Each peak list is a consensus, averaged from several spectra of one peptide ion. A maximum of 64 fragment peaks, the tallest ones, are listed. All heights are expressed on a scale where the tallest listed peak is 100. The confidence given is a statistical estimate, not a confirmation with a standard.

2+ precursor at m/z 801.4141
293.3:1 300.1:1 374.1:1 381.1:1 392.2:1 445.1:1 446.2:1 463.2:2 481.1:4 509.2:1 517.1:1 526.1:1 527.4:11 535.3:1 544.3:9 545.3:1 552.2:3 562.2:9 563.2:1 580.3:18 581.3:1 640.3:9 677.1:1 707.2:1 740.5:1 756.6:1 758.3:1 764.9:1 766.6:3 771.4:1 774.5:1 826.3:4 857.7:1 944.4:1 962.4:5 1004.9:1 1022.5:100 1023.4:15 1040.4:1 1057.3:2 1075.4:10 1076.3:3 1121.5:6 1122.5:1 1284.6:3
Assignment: STEYVPVWLPGPEK
Estimated probability: 99%
Modifications: none
Monoisotopic mass: 1600.8137 Da
Bonds covered: 6 of 13
Protein: Trehalose-phosphatase (tpp1, P78875)
Species: Schizosaccharomyces pombe
Fragment assignments: 527.4: y5 | 640.3: y6 | 826.3: y7 | 1022.5: y9 | 1121.5: y10 | 1284.6: y11 | 481.1: b4 | 580.3: b5 | 962.4: b8 | 1075.4: b9 | 562.2: b5-H2O | 552.2: a5 | 563.2: b5-H2O M+1 | 581.3: b5 M+1 | 1023.4: y9 M+1 | 1076.3: b9 M+1 | 1122.5: y10 M+1

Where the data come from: The sample was obtained from Schizosaccharomyces pombe. Fragmentation was carried out by CID. Low-resolution MS/MS; allow 0.5 m/z on fragment masses.